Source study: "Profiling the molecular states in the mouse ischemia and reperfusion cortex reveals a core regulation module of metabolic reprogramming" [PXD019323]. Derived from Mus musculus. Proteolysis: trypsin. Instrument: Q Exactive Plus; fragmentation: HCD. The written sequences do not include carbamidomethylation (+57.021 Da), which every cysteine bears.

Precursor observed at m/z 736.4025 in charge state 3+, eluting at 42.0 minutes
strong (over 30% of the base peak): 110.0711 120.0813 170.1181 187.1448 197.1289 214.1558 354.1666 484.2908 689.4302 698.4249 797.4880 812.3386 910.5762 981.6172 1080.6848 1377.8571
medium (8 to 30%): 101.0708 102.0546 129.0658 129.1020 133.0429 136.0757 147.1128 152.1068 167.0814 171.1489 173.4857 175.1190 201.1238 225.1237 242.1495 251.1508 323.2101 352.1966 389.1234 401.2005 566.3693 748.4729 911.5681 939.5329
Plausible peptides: {"QIEACGGNPSLVALVK(hib)HLSK": "40%"}
Precursor neutral mass: 2206.186 Da
Peak identities:
  147.1128 y1
  484.2908 y4
  698.4249 y5
  797.4880 y6
  910.5762 y7
  981.6172 y8
  1080.6848 y9
  1377.8571 y12
  689.4302 y12²⁺
  242.1495 b2
  129.1020 y1-H2O
  225.1237 b2-NH3
  354.1666 b3-NH3
  812.3386 b8-H2O
  101.0708 a1
  214.1558 a2
  201.1238 SL internal
  251.1508 HL internal
  389.1234 CGGN internal
  102.0546 E immonium
  110.0711 H immonium
  133.0429 C(cam) immonium